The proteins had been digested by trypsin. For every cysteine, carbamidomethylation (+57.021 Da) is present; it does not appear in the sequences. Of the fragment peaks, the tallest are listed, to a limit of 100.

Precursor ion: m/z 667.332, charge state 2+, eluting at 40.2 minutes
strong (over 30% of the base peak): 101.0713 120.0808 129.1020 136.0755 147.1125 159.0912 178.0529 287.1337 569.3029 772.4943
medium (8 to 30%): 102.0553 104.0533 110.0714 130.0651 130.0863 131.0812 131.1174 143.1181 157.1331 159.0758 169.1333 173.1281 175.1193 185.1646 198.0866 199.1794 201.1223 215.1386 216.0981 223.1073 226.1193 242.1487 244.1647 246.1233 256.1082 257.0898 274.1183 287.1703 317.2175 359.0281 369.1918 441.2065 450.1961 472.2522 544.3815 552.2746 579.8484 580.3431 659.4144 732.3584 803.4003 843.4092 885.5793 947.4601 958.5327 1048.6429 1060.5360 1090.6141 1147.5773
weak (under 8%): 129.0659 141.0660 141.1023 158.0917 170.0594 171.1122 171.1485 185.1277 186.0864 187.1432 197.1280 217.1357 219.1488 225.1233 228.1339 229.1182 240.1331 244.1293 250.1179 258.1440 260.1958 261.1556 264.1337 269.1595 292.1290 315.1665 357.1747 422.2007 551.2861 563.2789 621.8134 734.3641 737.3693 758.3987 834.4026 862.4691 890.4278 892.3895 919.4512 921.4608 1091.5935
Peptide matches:
1. WSLGSAYPPNNK, 99%
Elemental formula: C61H88N16O18
Calculated mass: 1332.6463 Da
Backbone bonds with an ion: 10 of 11
Precursor neutral mass: 1332.649 Da
Residues the ladder does not order: P9-N10
Peak annotations: y1-H2O 129.1020 | y1-NH3 130.0863 | imm. Y 136.0755 | y1 147.1125 | imm. W 159.0912 | GSA-H2O internal 198.0866 | GSA internal 216.0981 | SLG-H2O internal 240.1331 | y2-NH3 244.1293 | a2 246.1233 | b2-H2O 256.1082 | SLG internal 258.1440 | y2 261.1556 | b2 274.1183 | b3-H2O 369.1918 | y4 472.2522 | y5-NH3 552.2746 | y5 569.3029 | y6 732.3584 | y7 803.4003 | y8 890.4278 | y9 947.4601 | y10 1060.5360 | y11 1147.5773